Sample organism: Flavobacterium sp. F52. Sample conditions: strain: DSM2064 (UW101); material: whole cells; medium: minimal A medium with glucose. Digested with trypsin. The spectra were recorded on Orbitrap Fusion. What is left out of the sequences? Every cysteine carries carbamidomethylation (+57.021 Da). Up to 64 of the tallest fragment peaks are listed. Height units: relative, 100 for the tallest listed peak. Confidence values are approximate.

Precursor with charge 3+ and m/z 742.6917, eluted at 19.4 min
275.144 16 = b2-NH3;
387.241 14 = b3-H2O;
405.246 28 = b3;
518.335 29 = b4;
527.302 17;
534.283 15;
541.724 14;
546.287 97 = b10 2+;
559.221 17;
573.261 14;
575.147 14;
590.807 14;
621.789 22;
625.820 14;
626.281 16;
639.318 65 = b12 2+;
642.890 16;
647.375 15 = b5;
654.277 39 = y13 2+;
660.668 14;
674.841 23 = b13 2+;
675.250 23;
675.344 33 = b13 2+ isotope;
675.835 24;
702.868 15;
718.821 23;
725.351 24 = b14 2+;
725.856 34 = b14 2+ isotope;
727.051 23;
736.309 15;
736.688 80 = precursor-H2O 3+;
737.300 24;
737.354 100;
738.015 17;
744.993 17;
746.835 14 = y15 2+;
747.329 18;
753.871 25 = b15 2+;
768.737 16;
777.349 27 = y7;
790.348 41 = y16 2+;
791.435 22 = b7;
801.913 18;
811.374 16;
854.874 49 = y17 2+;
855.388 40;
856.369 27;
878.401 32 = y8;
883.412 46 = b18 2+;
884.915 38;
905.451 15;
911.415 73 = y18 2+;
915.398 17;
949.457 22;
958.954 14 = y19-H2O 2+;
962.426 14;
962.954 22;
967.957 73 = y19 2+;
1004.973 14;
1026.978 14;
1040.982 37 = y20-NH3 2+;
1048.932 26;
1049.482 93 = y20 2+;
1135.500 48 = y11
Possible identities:
1) KYILESGKGN[+0.9840]GEATGGSDWQK, secure
Elemental formula: C96H148N26O35; Theoretical neutral mass: 2225.0600 Da; Precursor error: -3.0 ppm; Backbone bonds with an ion: 14 of 20; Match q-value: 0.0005